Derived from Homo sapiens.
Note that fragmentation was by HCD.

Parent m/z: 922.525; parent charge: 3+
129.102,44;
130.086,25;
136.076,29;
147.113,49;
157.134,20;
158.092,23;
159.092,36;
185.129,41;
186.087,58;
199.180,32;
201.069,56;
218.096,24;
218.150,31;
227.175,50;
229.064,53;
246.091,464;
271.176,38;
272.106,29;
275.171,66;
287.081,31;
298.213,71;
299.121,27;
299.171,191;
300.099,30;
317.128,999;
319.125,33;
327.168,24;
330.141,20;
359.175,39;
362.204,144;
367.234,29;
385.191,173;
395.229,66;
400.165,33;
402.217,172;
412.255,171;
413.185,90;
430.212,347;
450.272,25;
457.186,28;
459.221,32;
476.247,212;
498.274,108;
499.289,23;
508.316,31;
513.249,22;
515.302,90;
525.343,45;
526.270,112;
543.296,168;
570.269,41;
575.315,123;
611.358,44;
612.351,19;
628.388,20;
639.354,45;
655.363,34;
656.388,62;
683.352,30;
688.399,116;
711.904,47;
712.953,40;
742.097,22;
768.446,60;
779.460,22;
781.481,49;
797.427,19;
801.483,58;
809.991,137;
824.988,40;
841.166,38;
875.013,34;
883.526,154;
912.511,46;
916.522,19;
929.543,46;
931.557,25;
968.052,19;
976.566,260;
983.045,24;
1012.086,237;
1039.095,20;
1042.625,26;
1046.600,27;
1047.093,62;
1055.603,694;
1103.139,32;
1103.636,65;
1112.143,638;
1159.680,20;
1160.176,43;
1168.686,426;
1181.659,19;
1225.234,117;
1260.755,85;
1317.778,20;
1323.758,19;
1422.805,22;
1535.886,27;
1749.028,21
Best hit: MNALLLSAWFGHLRILQILVNSGAK (very strong)
Modified residues: none
Elemental formula: C128H209N35O31S
Calculated monoisotopic mass: 2764.5574 Da
Intensity explained: 84%
Measured neutral mass: 2764.553 Da
Residues whose order the peaks leave open: L13-I15
Ion assignments:
y1	147.11
y2	218.15
y3	275.17
y4	362.20
y5	476.25
y6	575.32
y7	688.40
y8	801.48
y9	929.54
y10	1042.63
y13^2	712.95
y14^2	781.48
y15^2	809.99
y16^2	883.53
y17^2	976.57
y18^2	1012.09
y19^2	1055.60
y20^2	1112.14
y21^2	1168.69
y22^2	1225.23
y23^2	1260.76
y24^2	1317.78
b2	246.09
b3	317.13
b4	430.21
b5	543.30
b17^2	983.05
y1-H2O	129.10
y1-NH3	130.09
y5-NH3	459.22
y9-NH3	912.51
y16-NH3	1749.03
y16-NH3^2	875.01
y17-NH3^2	968.05
y19-H2O^2	1046.60
y19-NH3^2	1047.09
y20-H2O^2	1103.14
y20-NH3^2	1103.64
y21-H2O^2	1159.68
y21-NH3^2	1160.18
b2-NH3	229.06
b3-H2O	299.12
b3-NH3	300.10
b4-NH3	413.19
b5-NH3	526.27
b6-NH3	639.35
b8-NH3	797.43
a2	218.10
a4	402.22
a5	515.30
p-H2O^3	916.52
AL-CO internal	157.13
NA-CO internal	158.09
AL internal	185.13
NA internal	186.09
LL-CO internal	199.18
LL internal	227.18
ALL internal	298.21
NAL internal	299.17
NSGA internal	330.14
NALL internal	412.26
immonium W	159.09